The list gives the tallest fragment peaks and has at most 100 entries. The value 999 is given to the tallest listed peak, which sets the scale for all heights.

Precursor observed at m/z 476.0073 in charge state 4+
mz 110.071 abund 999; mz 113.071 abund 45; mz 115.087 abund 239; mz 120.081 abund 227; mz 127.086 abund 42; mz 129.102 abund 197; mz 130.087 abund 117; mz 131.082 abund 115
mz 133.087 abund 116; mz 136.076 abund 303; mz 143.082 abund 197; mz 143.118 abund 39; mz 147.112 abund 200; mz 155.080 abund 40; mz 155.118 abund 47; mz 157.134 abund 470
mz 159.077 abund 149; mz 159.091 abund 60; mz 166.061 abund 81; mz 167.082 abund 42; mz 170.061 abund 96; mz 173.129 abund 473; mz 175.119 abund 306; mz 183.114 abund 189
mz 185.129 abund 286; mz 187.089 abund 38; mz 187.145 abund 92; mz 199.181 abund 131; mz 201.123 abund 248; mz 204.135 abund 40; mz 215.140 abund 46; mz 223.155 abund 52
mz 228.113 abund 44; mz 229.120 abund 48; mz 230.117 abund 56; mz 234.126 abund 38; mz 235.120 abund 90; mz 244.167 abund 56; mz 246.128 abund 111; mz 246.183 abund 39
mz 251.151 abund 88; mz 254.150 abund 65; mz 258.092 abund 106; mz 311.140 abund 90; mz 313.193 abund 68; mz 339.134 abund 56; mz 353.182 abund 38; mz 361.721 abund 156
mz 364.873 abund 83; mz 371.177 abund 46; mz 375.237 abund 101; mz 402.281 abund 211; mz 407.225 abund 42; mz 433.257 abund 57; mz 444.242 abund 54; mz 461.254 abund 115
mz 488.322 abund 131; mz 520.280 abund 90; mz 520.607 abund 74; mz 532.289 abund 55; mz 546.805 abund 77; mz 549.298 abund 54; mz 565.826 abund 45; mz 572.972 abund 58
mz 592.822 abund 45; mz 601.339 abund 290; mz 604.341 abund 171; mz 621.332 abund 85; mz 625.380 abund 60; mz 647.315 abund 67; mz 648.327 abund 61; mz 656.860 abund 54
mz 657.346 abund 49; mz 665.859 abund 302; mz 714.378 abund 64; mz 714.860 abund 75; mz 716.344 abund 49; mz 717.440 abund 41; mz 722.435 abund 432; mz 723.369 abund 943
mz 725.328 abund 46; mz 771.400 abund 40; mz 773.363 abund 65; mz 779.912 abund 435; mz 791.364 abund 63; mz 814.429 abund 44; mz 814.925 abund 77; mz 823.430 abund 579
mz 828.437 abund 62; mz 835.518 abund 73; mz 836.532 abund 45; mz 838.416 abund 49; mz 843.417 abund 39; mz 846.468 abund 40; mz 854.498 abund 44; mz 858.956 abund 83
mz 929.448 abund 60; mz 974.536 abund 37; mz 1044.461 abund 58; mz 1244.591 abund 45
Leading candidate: LAASLN(deam)EARQELSDKVR, very strong, 99%
Calculated mass: 1900.0014 Da; Intensity explained: 38%; Cleavages seen: 13 of 16; Source protein: Laminin subunit alpha-3 (LAMA3, Q16787); Species: Homo sapiens
Peak identities:
m/z 157.134: a2
m/z 175.119: y1
m/z 185.129: b2
m/z 402.281: y3
m/z 444.242: y11+++
m/z 520.280: y13+++
m/z 549.298: y14+++
m/z 565.826: y9++
m/z 572.972: y15+++
m/z 592.822: y10-NH3++
m/z 601.339: y10++
m/z 604.341: y5
m/z 656.860: y11-H2O++
m/z 657.346: y11-NH3++
m/z 665.859: y11++
m/z 714.378: y12-H2O++
m/z 714.860: y12-NH3++
m/z 723.369: y12++
m/z 771.400: b8
m/z 779.912: y13++
m/z 814.429: b15++
m/z 814.925: y14-NH3++
m/z 823.430: y14++
m/z 846.468: y7
m/z 858.956: y15++
m/z 974.536: y8

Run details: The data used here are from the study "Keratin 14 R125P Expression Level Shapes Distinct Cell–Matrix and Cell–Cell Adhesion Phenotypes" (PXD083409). Species: Homo sapiens. Sample conditions: material: integrin adhesion complexes from keratinocytes; time: 72 h culture; extract: DTBP-crosslinked integrin adhesion complex isolation, in-gel trypsin digestion. Protease: trypsin. Measurements were performed with Q Exactive HF as the instrument.